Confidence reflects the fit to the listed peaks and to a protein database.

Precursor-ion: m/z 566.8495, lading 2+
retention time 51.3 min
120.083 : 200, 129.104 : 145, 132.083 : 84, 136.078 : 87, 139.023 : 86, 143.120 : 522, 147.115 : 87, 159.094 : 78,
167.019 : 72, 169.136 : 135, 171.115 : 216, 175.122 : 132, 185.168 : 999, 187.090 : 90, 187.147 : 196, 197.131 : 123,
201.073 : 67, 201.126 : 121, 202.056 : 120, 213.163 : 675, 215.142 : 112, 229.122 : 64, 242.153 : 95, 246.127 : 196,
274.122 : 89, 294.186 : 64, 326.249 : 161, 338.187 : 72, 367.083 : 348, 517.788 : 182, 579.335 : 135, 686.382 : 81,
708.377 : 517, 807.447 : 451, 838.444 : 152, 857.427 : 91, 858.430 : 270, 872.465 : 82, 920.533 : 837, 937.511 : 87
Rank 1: LVLVEQIYR 0.99
PTMs: none
Calculated mass: 1131.6652 Da
Share of listed intensity explained: 52%
Cleavages seen: 6 of 8
Source protein: Ribosomal RNA large subunit methyltransferase H (rlmH, A0A1D2LF38)
Protein positions: 139-147
Protein's organism: Brochothrix thermosphacta
Assignments:
m/z 175.122: y(1)+ +R
m/z 338.187: y(2)+ +Y
m/z 579.335: y(4)+ +QI
m/z 708.377: y(5)+ +E
m/z 807.447: y(6)+ +V
m/z 920.533: y(7)+ +L
m/z 213.163: b(2)+ +LV
m/z 326.249: b(3)+ +L
m/z 185.168: a(2)+
m/z 201.126: internal VE-CO
m/z 229.122: internal VE
m/z 242.153: internal QI
m/z 136.078: immonium Y

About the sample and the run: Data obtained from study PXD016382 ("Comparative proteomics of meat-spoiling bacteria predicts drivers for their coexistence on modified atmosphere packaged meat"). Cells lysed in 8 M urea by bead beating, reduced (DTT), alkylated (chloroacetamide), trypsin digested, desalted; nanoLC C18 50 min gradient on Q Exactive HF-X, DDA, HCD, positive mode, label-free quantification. Recorded for this sample: material: bacterial cells; medium: meat simulation medium; time: exponential growth phase. Protease used: trypsin. Instrument: Q Exactive HF-X; fragmentation: HCD.